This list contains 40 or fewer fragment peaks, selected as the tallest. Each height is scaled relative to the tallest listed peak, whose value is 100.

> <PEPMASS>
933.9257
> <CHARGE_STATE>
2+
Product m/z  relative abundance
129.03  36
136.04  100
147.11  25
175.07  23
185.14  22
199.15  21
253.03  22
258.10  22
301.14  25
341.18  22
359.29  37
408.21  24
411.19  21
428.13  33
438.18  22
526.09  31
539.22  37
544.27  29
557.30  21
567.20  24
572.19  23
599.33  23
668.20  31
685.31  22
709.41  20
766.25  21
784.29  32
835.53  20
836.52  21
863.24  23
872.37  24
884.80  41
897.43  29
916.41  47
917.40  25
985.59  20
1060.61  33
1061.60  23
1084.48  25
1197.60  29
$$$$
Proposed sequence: FSVTHHYLVQES[+79.9663]PDK
Confidence: 0.99
Precursor error: +1.0 ppm | Bond coverage: 8 of 14 | From protein: Rab3 GTPase-activating protein catalytic subunit (Rab3gap1, Q80UJ7) | Protein positions: 72-86 | Neutral mass: 1865.837 Da | Residues the ladder does not order: F1-H5, Q10-E11, P13-D14
Peak assignments:
147.11 → y1
359.29 → y3
526.09 → y4
572.19 → b5
709.41 → b6
872.37 → b7
985.59 → b8
1084.48 → b9
129.03 → y1-H2O
341.18 → y3-H2O
428.13 → y4-H3PO4
557.30 → y5-H3PO4
685.31 → y6-H3PO4
766.25 → y6-NH3
784.29 → y7-H3PO4
897.43 → y8-H3PO4
1060.61 → y9-H3PO4
1197.60 → y10-H3PO4
599.33 → y10-H3PO4++
544.27 → a5
884.80 → p-H3PO4++
136.04 → imm Y
1061.60 → y9-H3PO4 M+1

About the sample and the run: This one is from Mus musculus. Instrument = Orbitrap Fusion Lumos. MS2 resolution: low (0.5 m/z tolerance).